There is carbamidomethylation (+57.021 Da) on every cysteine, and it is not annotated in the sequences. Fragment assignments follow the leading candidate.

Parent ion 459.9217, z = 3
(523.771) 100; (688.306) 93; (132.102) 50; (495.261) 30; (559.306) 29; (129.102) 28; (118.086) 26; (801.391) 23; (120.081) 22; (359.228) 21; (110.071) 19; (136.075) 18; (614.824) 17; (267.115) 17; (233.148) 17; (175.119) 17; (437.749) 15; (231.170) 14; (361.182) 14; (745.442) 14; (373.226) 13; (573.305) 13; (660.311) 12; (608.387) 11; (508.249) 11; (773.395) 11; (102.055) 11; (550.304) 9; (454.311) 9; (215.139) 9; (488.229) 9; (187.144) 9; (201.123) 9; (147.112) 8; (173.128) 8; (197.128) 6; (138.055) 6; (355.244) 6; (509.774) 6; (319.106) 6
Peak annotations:
132.102 → y1
233.148 → y2
355.244 → b3
454.311 → b4
608.387 → b6
745.442 → b7
373.226 → b7++
437.749 → b8++
495.261 → b9++
523.771 → b10++
573.305 → b11++
215.139 → y2-H2O
614.824 → b12-H2O++
173.128 → int. VT-CO
197.128 → int. VP
201.123 → int. VT
102.055 → imm E
110.071 → imm H
Candidate: VVRVPGHEDGVTI [almost certain, 99%]
PTMs: none
Calculated mass: 1376.7412 Da
Mass error: +1.5 ppm
Intensity explained: 47%
Cleavages seen: 9 of 12
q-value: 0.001
Organism: Homo sapiens
Measured neutral mass: 1376.743 Da
Termini: one end was not made by the enzyme
Order not fixed by the main ion series: V1-R3, P5-G6

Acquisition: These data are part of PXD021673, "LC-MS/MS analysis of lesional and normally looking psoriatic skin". The sample was prepared from Homo sapiens. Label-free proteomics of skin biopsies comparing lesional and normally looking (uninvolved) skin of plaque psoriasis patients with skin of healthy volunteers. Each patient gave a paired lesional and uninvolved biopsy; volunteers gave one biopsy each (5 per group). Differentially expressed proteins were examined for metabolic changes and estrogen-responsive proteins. Digest: trypsin. Which instrument and fragmentation? Q Exactive and HCD.